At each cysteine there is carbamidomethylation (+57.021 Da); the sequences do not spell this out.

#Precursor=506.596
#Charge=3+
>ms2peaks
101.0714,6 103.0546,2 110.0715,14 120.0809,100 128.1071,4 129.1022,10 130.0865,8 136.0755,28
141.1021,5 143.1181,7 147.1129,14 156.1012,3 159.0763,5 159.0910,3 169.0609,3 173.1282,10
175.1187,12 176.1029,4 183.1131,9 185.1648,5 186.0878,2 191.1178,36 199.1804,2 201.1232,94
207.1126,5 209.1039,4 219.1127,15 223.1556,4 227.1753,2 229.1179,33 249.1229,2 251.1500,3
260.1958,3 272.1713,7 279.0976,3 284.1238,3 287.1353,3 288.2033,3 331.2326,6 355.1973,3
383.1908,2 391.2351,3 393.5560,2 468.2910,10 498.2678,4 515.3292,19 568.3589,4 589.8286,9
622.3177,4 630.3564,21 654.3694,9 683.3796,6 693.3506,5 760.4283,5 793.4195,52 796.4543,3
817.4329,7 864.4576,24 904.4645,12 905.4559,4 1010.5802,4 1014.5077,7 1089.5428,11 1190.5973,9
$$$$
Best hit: DLVTGQSYWHAIK, probability 99%
Elemental formula: C70H104N18O20; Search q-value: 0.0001; Taxon: Danio rerio; Measured neutral mass: 1516.766 Da; Residues the ladder does not order: D1-L2, G5-Q6
Peaks accounted for: 101.0714 = immonium Q, 110.0715 = immonium H, 129.1022 = y1-H2O, 130.0865 = y1-NH3, 136.0755 = immonium Y, 147.1129 = y1, 159.0910 = immonium W, 201.1232 = a2, 229.1179 = b2, 260.1958 = y2, 287.1353 = internal-TGQ, 331.2326 = y3, 468.2910 = y4, 654.3694 = y5, 817.4329 = y6, 904.4645 = y7, 1014.5077 = y8-H2O, 1089.5428 = y9, 1190.5973 = y10

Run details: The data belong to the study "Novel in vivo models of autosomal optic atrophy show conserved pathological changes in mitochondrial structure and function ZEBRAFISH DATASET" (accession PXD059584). Biological source: Danio rerio. Conditions of this sample: material: larval heads. The digest was prepared with trypsin. Instrument: Q Exactive. Fragments with a clear isotope pattern were recalculated as singly charged ions.